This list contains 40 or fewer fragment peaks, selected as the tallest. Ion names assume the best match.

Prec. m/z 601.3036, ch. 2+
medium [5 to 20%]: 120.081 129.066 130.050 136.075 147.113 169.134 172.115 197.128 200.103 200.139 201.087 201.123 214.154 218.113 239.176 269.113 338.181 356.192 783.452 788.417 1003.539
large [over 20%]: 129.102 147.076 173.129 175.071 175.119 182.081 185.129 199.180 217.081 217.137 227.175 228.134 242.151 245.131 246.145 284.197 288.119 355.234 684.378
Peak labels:
mz,ion
175.12,y1
684.38,y7
783.45,y8
217.08,b2
288.12,b3
228.13,int VAG
356.19,int VAGQ
First choice: SEAMVPVAGQGR, probability 70%; else none of these, probability 30%
Measured neutral mass: 1200.593 Da

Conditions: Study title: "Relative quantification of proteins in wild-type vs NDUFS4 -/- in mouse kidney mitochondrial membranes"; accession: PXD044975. Organism of origin: Mus musculus. Experimental condition: material: kidney mitochondrial membranes; genotype: Ndufs4 knockout (-/-); health: Leigh syndrome model; time: age 4-5 weeks. The digest was prepared with trypsin. The fragmentation method was HCD, and the measurements were made on Q Exactive HF.